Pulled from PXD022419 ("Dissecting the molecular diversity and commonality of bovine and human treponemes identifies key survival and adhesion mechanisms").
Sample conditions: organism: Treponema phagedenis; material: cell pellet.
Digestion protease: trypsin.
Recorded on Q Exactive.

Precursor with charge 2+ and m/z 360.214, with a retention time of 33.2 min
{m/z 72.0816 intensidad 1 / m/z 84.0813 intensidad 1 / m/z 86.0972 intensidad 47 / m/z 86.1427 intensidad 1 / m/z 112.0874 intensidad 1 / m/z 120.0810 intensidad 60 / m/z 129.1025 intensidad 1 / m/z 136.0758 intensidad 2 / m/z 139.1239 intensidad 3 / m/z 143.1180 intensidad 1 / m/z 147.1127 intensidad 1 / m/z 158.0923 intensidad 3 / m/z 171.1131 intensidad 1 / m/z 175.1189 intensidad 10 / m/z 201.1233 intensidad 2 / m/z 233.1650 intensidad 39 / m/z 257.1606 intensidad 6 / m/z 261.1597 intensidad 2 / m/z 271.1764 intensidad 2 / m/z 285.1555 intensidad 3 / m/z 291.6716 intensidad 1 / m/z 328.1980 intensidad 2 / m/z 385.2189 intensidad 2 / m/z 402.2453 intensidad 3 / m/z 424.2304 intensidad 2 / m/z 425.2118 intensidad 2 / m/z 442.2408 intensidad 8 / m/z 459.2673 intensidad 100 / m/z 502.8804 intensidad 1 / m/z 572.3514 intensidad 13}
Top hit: FIGGGLR 99%
Modified residues: none; Theoretical neutral mass: 718.4126 Da; Precursor neutral mass: 718.413 Da
Assignments:
  459.2673 y5
  120.0810 imm F
  86.0972 imm L/I
  233.1650 a2
  572.3514 y6
  175.1189 y1
  442.2408 y5-NH3
  158.0923 y1-NH3
  402.2453 y4
  285.1555 int. IGGG
  271.1764 y2-NH3
  328.1980 y3-NH3
  261.1597 b2
  385.2189 y4-NH3
  143.1180 int. IG-CO
  171.1131 int. IG
  112.0874 imm R-NH3